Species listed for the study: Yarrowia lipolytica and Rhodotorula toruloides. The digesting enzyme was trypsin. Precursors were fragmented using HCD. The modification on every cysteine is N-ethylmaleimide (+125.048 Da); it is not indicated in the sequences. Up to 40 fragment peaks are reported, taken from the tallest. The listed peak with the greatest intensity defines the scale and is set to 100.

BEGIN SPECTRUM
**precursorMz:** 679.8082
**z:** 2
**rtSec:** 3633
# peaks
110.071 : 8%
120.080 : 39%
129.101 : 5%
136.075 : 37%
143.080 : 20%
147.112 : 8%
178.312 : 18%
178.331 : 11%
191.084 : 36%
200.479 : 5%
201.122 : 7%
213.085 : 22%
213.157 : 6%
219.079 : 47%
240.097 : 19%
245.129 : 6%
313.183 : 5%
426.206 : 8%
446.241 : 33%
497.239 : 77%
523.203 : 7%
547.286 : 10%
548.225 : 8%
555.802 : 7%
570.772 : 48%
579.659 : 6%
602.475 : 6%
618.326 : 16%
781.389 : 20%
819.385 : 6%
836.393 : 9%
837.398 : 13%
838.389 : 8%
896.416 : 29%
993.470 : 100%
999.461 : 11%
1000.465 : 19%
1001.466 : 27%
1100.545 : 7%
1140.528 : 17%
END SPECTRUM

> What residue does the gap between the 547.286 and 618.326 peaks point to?
The step is 71.040; alanine (A) has residue mass 71.037 and matches it.

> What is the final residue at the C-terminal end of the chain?
Lysine, written K.

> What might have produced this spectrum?
- SMFPDYATPAMK	very high, 99%

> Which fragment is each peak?
y1 = 147.112, y4 = 446.241, y5 = 547.286, y6 = 618.326, y7 = 781.389, y8 = 896.416, y9 = 993.470, y9^2 = 497.239, y10 = 1140.528, y10^2 = 570.772, b2 = 219.079, y1-H2O = 129.101, a2 = 191.084, internal-PD = 213.085, internal-FP = 245.129, imm F = 120.080, imm Y = 136.075

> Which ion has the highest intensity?
The peak at m/z 993.470 is y9: the last 9 residues (PDYATPAMK), charge 1+.

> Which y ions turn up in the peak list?
y1, y4, y5, y6, y7, y8, y9 and y10.